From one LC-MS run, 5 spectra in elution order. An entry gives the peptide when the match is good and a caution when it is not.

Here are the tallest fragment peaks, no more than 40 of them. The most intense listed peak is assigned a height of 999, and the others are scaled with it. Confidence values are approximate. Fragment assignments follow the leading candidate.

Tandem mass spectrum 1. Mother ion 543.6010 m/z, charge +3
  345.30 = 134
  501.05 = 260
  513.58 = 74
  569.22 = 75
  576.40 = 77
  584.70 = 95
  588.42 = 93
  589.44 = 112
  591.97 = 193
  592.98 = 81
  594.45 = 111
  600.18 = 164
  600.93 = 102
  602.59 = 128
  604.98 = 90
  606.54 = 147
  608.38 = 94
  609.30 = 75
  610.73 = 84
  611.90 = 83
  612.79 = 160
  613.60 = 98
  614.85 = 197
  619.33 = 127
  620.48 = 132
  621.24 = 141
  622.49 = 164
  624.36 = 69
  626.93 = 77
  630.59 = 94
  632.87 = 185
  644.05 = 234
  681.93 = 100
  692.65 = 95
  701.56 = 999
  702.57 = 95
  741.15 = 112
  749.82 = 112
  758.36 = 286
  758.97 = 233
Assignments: y5 (589.44) | y9++ (501.05) | y12++ +SQA (644.05) | y13++ +D (701.56) | b12++ (620.48) | y14++ or y7-NH3 (758.36)
Matches:
* LNDSQAPKADAQQN(+0.98)K, probability 50%
* LNDSQAPKADAQQ(+0.98)NK, probability 20%
* LNDSQAPKADAQ(+0.98)QNK, probability 15%
* LNDSQ(+0.98)APKADAQQNK, probability 10%

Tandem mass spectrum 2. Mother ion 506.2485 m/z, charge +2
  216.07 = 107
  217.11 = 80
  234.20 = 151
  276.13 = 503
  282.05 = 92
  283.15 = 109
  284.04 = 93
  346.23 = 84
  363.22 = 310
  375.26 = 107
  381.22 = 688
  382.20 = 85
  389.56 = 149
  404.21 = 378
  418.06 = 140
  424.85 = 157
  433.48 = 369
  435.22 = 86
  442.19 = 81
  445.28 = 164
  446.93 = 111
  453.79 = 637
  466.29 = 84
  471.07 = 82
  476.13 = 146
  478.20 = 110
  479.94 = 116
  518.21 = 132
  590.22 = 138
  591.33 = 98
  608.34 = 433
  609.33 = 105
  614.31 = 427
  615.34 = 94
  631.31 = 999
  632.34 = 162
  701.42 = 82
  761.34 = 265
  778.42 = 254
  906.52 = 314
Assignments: y2 +QS (234.20) | y3 +F (381.22) | y5 +NL (608.34) | b3 +GAF (276.13) | b4 +Q (404.21) | b5 +N (518.21) | b6 +L (631.31) | b7 +F (778.42) | b8 +Q (906.52) | y3-H2O (363.22) | b6-NH3 (614.31) | b7-NH3 (761.34) | y3 M+1 (382.20) | y5 M+1 (609.33) | b6-NH3 M+1 (615.34) | b6 M+1 (632.34)
Matches:
* GAFQNLFQS, probability 99%
Calculated mass: 1010.4821 Da; Explained intensity: 61%

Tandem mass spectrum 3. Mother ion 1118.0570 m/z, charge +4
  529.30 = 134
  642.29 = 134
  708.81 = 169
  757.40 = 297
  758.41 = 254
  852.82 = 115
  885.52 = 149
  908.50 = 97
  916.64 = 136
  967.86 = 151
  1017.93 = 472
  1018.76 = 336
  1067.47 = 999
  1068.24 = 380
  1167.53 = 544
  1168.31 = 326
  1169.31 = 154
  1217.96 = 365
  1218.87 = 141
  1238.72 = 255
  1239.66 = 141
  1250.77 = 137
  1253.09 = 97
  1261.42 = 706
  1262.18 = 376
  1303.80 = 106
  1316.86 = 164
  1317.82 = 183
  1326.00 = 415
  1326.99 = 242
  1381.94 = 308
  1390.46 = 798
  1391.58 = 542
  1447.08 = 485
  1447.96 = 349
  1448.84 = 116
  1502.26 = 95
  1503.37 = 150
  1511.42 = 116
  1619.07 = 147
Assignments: none
Matches: unassigned

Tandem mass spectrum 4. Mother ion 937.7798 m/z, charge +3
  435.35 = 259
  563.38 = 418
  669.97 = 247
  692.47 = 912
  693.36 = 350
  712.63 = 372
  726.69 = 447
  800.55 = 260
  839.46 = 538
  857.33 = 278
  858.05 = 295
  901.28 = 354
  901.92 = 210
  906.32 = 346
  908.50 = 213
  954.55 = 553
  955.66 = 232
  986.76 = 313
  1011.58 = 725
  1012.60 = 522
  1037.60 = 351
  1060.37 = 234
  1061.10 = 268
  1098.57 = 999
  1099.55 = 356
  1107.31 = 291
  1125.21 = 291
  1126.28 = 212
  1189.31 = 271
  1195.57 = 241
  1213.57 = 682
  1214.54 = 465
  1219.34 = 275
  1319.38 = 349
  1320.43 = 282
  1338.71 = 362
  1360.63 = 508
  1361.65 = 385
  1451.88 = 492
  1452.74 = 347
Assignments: y3 +FLR (435.35) | y4 +Q (563.38) | y5 +E (692.47) | y6 +F (839.46) | y7 +N(+0.98) (954.55) | y8 +G (1011.58) | y9 +S (1098.57) | y10 +D (1213.57) | y11 +F (1360.63) | y21++ (1219.34) | b9 (1037.60) | b12 +EDG (1338.71) | b12++ (669.97) | b13 +I (1451.88) | b13++ (726.69) | b15++ +FD (857.33) | b16++ +S (901.28) | b19++ +GN(+0.98)F (1060.37) | b20++ +E (1125.21) | b21++ +Q (1189.31) | b23++ +FL (1319.38) | y10-H2O (1195.57) | y5 M+1 (693.36) | y7 M+1 (955.66) | y8 M+1 (1012.60) | y9 M+1 (1099.55) | y10 M+1 (1214.54) | y11 M+1 (1361.65) | b13 M+1 (1452.74)
Matches:
* FNLDLTHPVEDGIFDSGN(+0.98)FEQFLR, probability 98%
Calculated mass: 2810.3188 Da; Explained intensity: 80%

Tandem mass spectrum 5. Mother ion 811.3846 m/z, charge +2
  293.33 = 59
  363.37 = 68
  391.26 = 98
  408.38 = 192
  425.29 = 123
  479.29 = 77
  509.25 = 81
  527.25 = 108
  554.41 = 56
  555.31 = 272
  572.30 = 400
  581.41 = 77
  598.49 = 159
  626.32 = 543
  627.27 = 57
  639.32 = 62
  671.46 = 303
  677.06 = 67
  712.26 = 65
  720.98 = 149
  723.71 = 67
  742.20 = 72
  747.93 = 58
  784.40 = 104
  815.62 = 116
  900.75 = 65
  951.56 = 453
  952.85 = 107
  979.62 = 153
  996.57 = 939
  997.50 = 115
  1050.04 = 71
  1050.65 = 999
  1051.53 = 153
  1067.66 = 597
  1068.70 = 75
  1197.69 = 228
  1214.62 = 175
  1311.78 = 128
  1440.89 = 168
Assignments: y3 +NEY (425.29) | y4 +F (572.30) | y5 +V (671.46) | y6 +L (784.40) | y8 +PD (996.57) | y9 +A (1067.66) | y10 +F (1214.62) | b3 +MLY (408.38) | b4 +F (555.31) | b5 +A (626.32) | b8 +PDL (951.56) | b9 +V (1050.65) | b10 +F (1197.69) | b11 +N (1311.78) | b12 +E (1440.89) | y2-H2O (293.33) | y4-H2O (554.41) | y8-NH3 (979.62) | b3-NH3 (391.26) | a4 (527.25) | a5 (598.49) | b5 M+1 (627.27) | y8 M+1 (997.50) | b9 M+1 (1051.53) | y9 M+1 (1068.70)
Matches:
* MLYFAPDLVFNEY, probability 99%
Calculated mass: 1620.7534 Da; Explained intensity: 85%

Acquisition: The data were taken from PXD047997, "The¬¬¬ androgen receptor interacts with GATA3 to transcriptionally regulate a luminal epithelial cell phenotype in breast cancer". The sample comes from Homo sapiens. For digestion, trypsin was used. Spectra were acquired by CID fragmentation; the instrument was LTQ Orbitrap Velos. Fragment tolerance: 0.5 m/z.